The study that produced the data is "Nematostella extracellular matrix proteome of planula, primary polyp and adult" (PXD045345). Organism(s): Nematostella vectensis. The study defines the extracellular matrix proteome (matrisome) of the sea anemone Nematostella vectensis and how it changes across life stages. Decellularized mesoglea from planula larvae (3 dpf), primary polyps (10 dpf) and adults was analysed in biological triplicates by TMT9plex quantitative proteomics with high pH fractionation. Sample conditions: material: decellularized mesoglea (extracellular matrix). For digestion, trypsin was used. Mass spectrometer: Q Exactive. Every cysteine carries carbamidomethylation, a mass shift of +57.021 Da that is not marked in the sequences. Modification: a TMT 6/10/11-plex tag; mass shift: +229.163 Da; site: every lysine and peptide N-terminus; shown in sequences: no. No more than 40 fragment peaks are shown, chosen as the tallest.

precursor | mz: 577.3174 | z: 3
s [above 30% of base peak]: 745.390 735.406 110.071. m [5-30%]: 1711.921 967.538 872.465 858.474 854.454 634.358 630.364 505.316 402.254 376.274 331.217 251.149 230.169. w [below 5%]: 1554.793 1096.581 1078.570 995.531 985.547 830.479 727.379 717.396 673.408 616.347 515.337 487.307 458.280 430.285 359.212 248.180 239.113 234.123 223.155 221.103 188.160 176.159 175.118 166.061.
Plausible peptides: {"TALDDLHTEEK": "99%"}
Mods: only the fixed ones | Matched intensity: 91% | Cleavages seen: 10 of 10 | Protein match: UBR-type domain-containing protein (NEMVEDRAFT_v1g164322, A7RYW6) | Protein positions: 1189-1199 | Neutral mass: 1728.930 Da | Order not shown by the fragments: none
Ions assigned: 110.071 (Imm-H), 221.103 (internal-HT-H2O), 223.155 (internal-LH-CO), 230.169 (intact tag), 239.113 (internal-HT), 251.149 (internal-LH), 331.217 (b1), 376.274 (y1), 402.254 (b2), 487.307 (y2-H2O), 505.316 (y2), 515.337 (b3), 616.347 (y3-H2O), 630.364 (b4), 634.358 (y3), 717.396 (y4-H2O), 727.379 (b5-H2O), 735.406 (y4), 745.390 (b5), 830.479 (a6), 854.454 (y5-H2O), 858.474 (b6), 872.465 (y5), 967.538 (y6-H2O), 985.547 (y6), 995.531 (b7), 1078.570 (b8-H2O), 1096.581 (b8)